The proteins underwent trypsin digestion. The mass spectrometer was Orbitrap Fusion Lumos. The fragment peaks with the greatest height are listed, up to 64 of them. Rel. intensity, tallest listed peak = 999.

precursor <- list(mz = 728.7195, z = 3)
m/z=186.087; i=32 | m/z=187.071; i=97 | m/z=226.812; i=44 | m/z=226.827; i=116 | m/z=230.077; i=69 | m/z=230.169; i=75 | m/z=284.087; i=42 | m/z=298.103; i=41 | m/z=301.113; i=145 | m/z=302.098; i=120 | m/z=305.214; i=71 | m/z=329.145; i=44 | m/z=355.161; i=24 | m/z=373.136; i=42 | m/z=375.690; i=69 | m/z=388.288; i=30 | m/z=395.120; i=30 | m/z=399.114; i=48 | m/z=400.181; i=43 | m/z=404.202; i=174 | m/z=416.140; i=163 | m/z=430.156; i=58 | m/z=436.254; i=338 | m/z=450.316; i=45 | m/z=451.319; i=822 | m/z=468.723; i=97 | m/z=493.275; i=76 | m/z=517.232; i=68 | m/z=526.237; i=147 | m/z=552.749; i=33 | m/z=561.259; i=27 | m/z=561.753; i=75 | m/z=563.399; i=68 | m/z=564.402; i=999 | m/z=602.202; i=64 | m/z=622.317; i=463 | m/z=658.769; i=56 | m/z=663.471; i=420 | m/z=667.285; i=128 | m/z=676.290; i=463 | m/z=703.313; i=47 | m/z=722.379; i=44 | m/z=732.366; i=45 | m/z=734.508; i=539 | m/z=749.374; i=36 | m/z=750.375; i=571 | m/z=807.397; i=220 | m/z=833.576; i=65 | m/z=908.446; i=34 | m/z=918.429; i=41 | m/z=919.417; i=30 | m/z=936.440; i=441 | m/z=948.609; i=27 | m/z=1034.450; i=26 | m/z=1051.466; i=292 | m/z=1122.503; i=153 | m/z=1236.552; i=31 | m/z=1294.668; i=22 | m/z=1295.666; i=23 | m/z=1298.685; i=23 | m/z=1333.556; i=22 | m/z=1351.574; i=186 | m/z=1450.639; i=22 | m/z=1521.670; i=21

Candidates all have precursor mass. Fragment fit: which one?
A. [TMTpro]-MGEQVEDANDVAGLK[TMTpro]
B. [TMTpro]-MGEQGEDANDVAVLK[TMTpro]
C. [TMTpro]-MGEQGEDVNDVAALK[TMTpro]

[TMTpro]-MGEQGEDANDVAVLK[TMTpro] (B).

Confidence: confident, 99%
Fragment matches: 186.09 -> int(QG), 187.07 -> int(GE), 230.08 -> int(ND), 284.09 -> int(GED-H2O), 301.11 -> int(DAN), 302.10 -> int(GED), 305.21 -> cleaved tag, 329.15 -> int(NDV), 373.14 -> int(GEDA), 400.18 -> int(ANDV), 416.14 -> int(DAND), 430.16 -> int(QGED), 436.25 -> b1, 451.32 -> y1, 493.28 -> b2, 564.40 -> y2, 622.32 -> b3, 663.47 -> y3, 722.38 -> a4, 732.37 -> b4-H2O, 734.51 -> y4, 750.38 -> b4, 807.40 -> b5, 833.58 -> y5, 908.45 -> a6, 918.43 -> b6-H2O, 919.42 -> b6-NH3, 936.44 -> b6, 948.61 -> y6, 1051.47 -> b7, 1122.50 -> b8, 1236.55 -> b9, 1333.56 -> b10-H2O, 1351.57 -> b10, 1450.64 -> b11, 1521.67 -> b12